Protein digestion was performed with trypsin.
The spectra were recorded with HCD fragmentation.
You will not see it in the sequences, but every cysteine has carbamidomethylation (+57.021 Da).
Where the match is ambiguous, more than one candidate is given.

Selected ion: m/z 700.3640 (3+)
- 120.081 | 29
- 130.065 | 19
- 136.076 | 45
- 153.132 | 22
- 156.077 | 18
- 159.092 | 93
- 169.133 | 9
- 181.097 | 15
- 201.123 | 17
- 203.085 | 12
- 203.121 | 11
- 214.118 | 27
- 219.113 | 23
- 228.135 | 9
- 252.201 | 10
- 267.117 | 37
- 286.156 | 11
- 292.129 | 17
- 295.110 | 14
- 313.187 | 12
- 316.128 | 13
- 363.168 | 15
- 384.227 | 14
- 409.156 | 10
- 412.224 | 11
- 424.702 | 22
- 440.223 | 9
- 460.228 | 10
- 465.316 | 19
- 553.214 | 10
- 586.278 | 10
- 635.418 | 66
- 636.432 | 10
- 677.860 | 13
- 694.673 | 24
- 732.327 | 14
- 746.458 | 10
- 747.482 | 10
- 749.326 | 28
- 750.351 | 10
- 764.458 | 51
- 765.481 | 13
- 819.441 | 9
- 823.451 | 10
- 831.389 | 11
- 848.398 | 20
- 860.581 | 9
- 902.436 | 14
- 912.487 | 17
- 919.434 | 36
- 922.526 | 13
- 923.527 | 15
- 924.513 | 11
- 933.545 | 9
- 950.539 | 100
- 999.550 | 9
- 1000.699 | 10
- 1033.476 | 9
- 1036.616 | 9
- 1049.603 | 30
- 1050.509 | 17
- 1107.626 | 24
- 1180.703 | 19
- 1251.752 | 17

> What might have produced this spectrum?
YMNSGPVVAMVWEGLNVVK[+6.0201] (prob. 99%)

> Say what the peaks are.
950.539 is y8+, 159.092 is immonium W, 635.418 is y6+, 764.458 is y7+, 136.076 is immonium Y, 267.117 is a2+, 919.434 is b9+, 1049.603 is y9+, 749.326 is b7+, 214.118 is int(NV), 694.673 is p-NH3+++, 153.132 is y1+, 848.398 is b8+, 465.316 is y4+, 295.110 is b2+, 384.227 is int(GLNV), 316.128 is int(WE), 203.085 is int(AM), 313.187 is int(NVV), 286.156 is int(VW), 252.201 is y2+, 746.458 is y7-H2O+, 553.214 is b5+, 409.156 is b3+, 228.135 is int(LN)

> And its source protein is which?
Putative nucleoside diphosphate kinase (NME2P1, O60361), residues 52 to 70 (shared; other genes: 1).